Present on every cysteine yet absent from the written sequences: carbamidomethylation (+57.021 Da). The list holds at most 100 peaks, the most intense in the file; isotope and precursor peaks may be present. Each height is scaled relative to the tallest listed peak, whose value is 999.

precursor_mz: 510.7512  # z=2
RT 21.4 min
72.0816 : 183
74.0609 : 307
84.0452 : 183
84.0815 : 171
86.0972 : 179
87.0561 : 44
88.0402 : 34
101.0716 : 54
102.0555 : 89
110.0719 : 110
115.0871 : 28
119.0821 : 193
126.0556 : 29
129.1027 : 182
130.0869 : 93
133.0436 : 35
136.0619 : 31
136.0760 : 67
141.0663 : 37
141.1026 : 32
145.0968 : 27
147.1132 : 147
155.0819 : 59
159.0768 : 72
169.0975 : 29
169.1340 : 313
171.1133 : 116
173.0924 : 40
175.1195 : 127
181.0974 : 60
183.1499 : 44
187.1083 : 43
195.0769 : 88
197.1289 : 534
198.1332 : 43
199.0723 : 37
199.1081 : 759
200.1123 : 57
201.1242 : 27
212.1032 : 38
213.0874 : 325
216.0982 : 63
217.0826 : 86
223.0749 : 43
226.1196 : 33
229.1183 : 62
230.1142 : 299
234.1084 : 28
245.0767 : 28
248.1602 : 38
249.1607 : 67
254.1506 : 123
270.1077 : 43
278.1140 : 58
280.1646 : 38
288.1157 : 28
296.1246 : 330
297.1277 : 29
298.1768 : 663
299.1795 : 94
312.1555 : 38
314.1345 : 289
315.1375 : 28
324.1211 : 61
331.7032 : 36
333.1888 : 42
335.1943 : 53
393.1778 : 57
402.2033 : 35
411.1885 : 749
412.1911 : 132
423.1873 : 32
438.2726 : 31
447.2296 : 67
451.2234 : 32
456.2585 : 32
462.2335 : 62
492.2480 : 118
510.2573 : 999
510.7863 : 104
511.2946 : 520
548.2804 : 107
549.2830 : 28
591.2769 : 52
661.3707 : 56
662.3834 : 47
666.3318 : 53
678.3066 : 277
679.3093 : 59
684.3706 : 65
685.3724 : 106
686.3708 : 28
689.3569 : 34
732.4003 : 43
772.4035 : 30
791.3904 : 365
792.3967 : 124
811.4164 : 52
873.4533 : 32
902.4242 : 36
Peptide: TQLSEESAR
Reliability: high, 99%
PTMs: none; Monoisotopic mass: 1019.4884 Da; Bonds covered: 6 of 8; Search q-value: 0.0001; From protein: HEAT repeat-containing protein 5B (Heatr5b, Q8C547); Species: Mus musculus; Neutral mass: 1019.488 Da; Order not shown by the fragments: T1-Q2, S7-A8
Matched peaks:
74.0609: a1
84.0452: Imm-E-18
86.0972: Imm-L/I
101.0716: Imm-Q
102.0555: Imm-E
175.1195: y1
212.1032: b2-18
213.0874: b2-17
230.1142: b2
333.1888: y3
451.2234: y8-18(2+)
462.2335: y4
591.2769: y5
678.3066: y6
679.3093: y6 isotope
791.3904: y7
792.3967: y7 isotope
902.4242: y8-17

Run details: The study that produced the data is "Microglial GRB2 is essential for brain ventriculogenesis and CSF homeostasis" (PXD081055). Sample origin: Mus musculus. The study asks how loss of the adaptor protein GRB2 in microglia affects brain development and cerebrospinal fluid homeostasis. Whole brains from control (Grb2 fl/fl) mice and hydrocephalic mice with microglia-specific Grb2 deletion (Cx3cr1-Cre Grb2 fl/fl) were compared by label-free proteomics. Experimental condition: material: whole brain; genotype: wild type (Grb2 fl/fl control). The proteins were cleaved with trypsin. These are HCD spectra acquired on Q Exactive Plus.